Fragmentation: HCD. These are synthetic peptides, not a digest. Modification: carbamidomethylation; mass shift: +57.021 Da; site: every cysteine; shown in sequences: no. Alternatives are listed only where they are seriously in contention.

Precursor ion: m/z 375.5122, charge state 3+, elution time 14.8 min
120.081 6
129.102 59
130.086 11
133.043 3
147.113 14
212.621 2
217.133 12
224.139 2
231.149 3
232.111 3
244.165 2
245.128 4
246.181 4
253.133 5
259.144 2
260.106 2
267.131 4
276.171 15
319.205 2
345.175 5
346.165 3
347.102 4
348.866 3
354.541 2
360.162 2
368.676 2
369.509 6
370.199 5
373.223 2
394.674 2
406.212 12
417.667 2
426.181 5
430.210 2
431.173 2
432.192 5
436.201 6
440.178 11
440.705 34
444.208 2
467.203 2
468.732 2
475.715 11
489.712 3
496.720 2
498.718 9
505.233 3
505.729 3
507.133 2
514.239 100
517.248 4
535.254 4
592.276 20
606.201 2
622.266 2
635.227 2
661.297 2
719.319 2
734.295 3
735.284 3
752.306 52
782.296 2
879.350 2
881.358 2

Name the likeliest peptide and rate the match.
PFKCGECVK (prob. 99%)

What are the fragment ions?
- y8²⁺, 514.239
- y1-H2O, 129.102
- y6, 752.306
- y7²⁺, 440.705
- y5, 592.276
- int. FK, 276.171
- y1, 147.113
- y3, 406.212
- a2, 217.133
- y1-NH3, 130.086
- b7²⁺, 440.178
- prec-H2O³⁺, 369.509
- Imm-F, 120.081
- int. FKC, 436.201
- y7-NH3²⁺, 432.192
- int. CGE, 347.102
- y4, 535.254
- b2, 245.128
- b4²⁺, 267.131
- y4-H2O, 517.248
- y2, 246.181
- y6-H2O, 734.295
- Imm-C(cam), 133.043
- b8²⁺, 489.712
- y8-NH3²⁺, 505.729
- y8-H2O²⁺, 505.233
- y6-NH3, 735.284
- int. CV-CO, 232.111
- b7-H2O²⁺, 431.173
- b3, 373.223
- int. CGEC, 507.133
- b6²⁺, 360.162
- b7, 879.350
- int. CV, 260.106
- b6, 719.319

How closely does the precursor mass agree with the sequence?
Calc. m/z 375.5124, error -0.6 ppm.

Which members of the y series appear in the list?
y1, y2, y3, y4, y5, y6, y7 and y8.